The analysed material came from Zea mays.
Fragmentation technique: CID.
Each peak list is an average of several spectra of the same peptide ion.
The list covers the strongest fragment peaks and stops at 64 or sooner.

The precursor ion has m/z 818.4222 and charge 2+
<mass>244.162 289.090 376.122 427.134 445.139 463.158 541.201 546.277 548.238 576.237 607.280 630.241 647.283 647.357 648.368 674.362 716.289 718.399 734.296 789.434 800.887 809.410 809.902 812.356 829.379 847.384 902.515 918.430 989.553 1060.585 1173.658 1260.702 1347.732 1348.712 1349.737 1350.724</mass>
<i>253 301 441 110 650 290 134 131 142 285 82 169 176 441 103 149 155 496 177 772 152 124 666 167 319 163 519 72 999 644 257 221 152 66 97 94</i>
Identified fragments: 244.162 -> y2; 647.357 -> y6; 718.399 -> y7; 789.434 -> y8; 902.515 -> y9; 989.553 -> y10; 1060.585 -> y11; 1173.658 -> y12; 1260.702 -> y13; 1347.732 -> y14; 674.362 -> y14 2+; 289.090 -> b2; 376.122 -> b3; 463.158 -> b4; 576.237 -> b5; 647.283 -> b6; 734.296 -> b7; 847.384 -> b8; 918.430 -> b9; 445.139 -> b4-H2O; 630.241 -> b6-NH3; 716.289 -> b7-H2O; 829.379 -> b8-H2O; 548.238 -> a5; 809.410 -> precursor-H2O 2+; 809.902 -> precursor-NH3 2+; 648.368 -> y6 iso1
Ranking: {"C[Carbamidomethyl]QSSLASIAASTSKPK": 0.99}
PTMs: carbamidomethylation on C1; Formula: C67H118N20O25S; Theoretical neutral mass: 1634.8298 Da; Bonds covered: 10 of 15; Residues the ladder does not order: C1-Q2, S11-K14, P15-K16